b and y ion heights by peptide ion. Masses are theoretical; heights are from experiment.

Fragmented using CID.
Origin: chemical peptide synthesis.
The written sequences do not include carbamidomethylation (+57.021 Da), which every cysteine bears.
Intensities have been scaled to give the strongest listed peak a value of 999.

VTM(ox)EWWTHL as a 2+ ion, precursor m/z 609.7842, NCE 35
201.123 79 b2
269.161 152 y2
278.648 3 y4 2+
348.159 48 b3
370.208 279 y3
436.208 7 y6 2+
477.201 234 b4
509.726 999 y7 2+
544.237 487 b8 2+
556.288 765 y4
560.250 750 y8 2+
663.281 338 b5
742.367 455 y5
849.360 172 b6
871.410 443 y6
950.408 50 b7
1018.445 428 y7
1087.467 17 b8
1119.493 53 y8

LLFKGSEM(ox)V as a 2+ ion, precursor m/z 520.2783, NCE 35
227.175 312 b2
265.122 91 y2
280.184 19 b5 2+
323.700 1 b6 2+
374.244 64 b3
388.221 13 b7 2+
394.164 19 y3
407.194 56 y7 2+
461.739 673 b8 2+
463.736 49 y8 2+
502.339 914 b4
538.218 56 y5
559.360 11 b5
646.392 41 b6
666.313 108 y6
775.435 130 b7
813.381 999 y7
922.470 174 b8
926.465 25 y8

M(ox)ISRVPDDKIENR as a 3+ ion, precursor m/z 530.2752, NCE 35
175.119 26 y1
252.634 7 b4 2+
261.127 22 b2
266.148 16 y4 2+
289.162 195 y2
302.168 7 b5 2+
330.195 180 y5 2+
348.159 10 b3
350.694 20 b6 2+
387.709 999 y6 2+
408.208 18 b7 2+
418.204 227 y3
445.222 39 y7 2+
465.721 25 b8 2+
493.749 136 y8 2+
504.260 261 b4
531.289 2 y4
543.283 10 y9 2+
586.311 88 b10 2+
603.328 95 b5
621.333 17 y10 2+
650.832 97 b11 2+
659.383 43 y5
664.849 352 y11 2+
700.381 16 b6
707.853 6 b12 2+
721.392 55 y12 2+
774.410 17 y6
815.408 556 b7
889.437 22 y7
930.435 93 b8
986.490 8 y8
1058.530 14 b9
1085.559 1 y9
1171.614 1 b10

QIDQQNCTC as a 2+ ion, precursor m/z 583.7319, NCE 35
179.048 255 y1
242.150 23 b2
280.096 436 y2
357.177 138 b3
440.127 661 y3
485.235 320 b4
554.170 850 y4
613.294 782 b5
682.228 182 y5
727.337 565 b6
810.287 184 y6
887.368 640 b7
925.314 28 y7
988.415 999 b8
1038.398 1 y8

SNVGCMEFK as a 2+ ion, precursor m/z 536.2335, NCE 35
202.082 320 b2
294.181 112 y2
301.151 173 b3
357.651 3 y5 2+
358.172 28 b4
386.162 4 y6 2+
423.224 51 y3
435.696 101 y7 2+
492.717 23 y8 2+
518.203 58 b5
554.264 93 y4
649.243 19 b6
714.295 144 y5
771.316 999 y6
778.286 58 b7
870.385 448 y7
925.354 36 b8
984.428 1 y8

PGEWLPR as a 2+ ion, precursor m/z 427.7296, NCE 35
155.081 286 b2
175.119 68 y1
272.172 642 y2
284.124 500 b3
286.171 7 y4 2+
350.692 5 y5 2+
379.203 17 y6 2+
385.256 478 y3
470.203 244 b4
571.335 999 y4
583.287 235 b5
680.340 41 b6
700.378 606 y5
757.399 957 y6

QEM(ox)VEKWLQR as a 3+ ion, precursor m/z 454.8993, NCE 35
152.092 13 y2 2+
175.119 43 y1
208.634 43 y3 2+
258.108 40 b2
301.674 327 y4 2+
303.178 583 y2
365.722 491 y5 2+
381.179 25 b6 2+
405.144 19 b3
416.262 522 y3
430.243 999 y6 2+
474.218 19 b7 2+
479.777 754 y7 2+
504.212 18 b4
530.760 31 b8 2+
553.295 482 y8 2+
594.790 16 b9 2+
602.341 305 y4
617.816 138 y9 2+
633.255 50 b5
730.436 19 y5
761.350 47 b6
947.429 1 b7
1060.513 2 b8